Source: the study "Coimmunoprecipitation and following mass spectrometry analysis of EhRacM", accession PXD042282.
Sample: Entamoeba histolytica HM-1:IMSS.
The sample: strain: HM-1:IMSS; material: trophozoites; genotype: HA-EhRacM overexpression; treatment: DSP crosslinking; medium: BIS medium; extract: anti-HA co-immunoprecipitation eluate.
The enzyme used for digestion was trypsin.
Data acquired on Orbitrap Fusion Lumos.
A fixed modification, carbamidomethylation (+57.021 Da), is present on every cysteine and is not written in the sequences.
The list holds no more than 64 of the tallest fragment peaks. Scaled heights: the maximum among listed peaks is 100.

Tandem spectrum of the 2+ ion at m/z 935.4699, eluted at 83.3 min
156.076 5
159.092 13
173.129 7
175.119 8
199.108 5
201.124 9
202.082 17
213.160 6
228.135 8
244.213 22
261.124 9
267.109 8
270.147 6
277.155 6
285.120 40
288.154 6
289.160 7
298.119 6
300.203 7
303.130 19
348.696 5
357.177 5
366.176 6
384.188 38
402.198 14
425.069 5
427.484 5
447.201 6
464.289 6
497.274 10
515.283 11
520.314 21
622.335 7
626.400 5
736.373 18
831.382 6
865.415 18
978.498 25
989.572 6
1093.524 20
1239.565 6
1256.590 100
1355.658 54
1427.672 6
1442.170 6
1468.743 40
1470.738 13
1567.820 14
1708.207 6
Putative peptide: NSTVLVYDIENSVFNR
Conf.: near certain
PTMs: none; Molecular formula: C82H128N22O28; Monoisotopic mass: 1868.9268 Da; Error: -0.9 ppm; Intensity explained: 73%; Backbone bonds with an ion: 12 of 15; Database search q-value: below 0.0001; Source protein: DOP1 N-terminal domain-containing protein (EHI_179920, C4M643); Position in protein: 683-698; Protein's organism: Entamoeba histolytica; Neutral mass: 1868.925 Da; Order not shown by the fragments: N1-S2, S12-F14
Assignments: 1256.590 [y10], 1355.658 [y11], 285.120 [b3-H2O], 1468.743 [y12], 384.188 [b4-H2O], 978.498 [y8], 1093.524 [y9], 303.130 [b3], 736.373 [y6], 865.415 [y7], 202.082 [b2], 402.198 [b4], 1567.820 [y13], 515.283 [b5], 497.274 [b5-H2O], 201.124 [int(TV)], 175.119 [y1], 173.129 [int(TV-CO)], 289.160 [y2], 622.335 [y5], 213.160 [int(VL)], 1239.565 [y10-NH3], 288.154 [int(STV)], 270.147 [int(STV-H2O)], 357.177 [int(IEN)]